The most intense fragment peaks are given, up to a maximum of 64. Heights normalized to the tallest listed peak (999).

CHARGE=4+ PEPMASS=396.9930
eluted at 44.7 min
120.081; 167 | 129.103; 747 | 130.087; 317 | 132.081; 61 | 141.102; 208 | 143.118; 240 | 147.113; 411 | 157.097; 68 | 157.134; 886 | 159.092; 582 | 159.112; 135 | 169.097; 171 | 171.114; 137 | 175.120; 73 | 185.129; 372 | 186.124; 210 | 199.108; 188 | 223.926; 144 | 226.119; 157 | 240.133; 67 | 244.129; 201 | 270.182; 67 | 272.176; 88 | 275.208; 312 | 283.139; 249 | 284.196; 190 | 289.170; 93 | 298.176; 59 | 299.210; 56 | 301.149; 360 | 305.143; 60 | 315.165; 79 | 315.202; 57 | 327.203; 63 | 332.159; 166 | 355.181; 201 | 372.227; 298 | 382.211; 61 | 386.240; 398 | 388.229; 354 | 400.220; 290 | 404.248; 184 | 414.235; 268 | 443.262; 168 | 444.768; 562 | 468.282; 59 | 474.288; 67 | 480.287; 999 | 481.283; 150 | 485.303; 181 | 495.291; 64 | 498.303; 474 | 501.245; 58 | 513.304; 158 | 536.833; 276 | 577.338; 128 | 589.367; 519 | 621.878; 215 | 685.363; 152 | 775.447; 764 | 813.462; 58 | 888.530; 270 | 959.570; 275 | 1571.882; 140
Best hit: VSGVGLLALWK[Carbamidomethyl]EKK
Confidence: 85%
Other candidates: other, 15%
Elemental formula: C74H125N19O19
Monoisotopic mass: 1583.9399 Da
Neutral mass: 1583.943 Da
Residues whose order the peaks leave open: V1-G3
What each peak is:
m/z 129.103: y1-18
m/z 130.087: y1-17
m/z 143.118: internal GL-28
m/z 147.113: y1
m/z 157.097: internal GV
m/z 157.134: internal LA-28
m/z 159.092: imm W
m/z 159.112: a2
m/z 169.097: b2-18
m/z 171.114: internal GL
m/z 185.129: internal LA
m/z 226.119: b3-18
m/z 244.129: b3
m/z 270.182: internal VGL
m/z 275.208: y2
m/z 284.196: internal GLL
m/z 301.149: internal SGVG
m/z 315.165: internal K[Carbamidomethyl]E
m/z 327.203: internal GVGL
m/z 372.227: a5
m/z 382.211: b5-18
m/z 386.240: y3-18
m/z 388.229: y5(2+)
m/z 400.220: b5
m/z 404.248: y3
m/z 443.262: internal K[Carbamidomethyl]EK
m/z 444.768: y6(2+)
m/z 480.287: y7(2+)
m/z 495.291: b6-18
m/z 501.245: internal WK[Carbamidomethyl]E
m/z 513.304: b6
m/z 536.833: y8(2+)
m/z 589.367: y4
m/z 621.878: y10(2+)
m/z 775.447: y5
m/z 888.530: y6
m/z 959.570: y7

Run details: The biological material was derived from Verticillium dahliae JR2. Conditions of this sample: strain: JR2; material: mycelium; medium: simulated xylem medium (liquid); time: 2 days. Enzymatic digestion was performed using trypsin. Acquisition details: instrument Q Exactive HF, fragmentation HCD.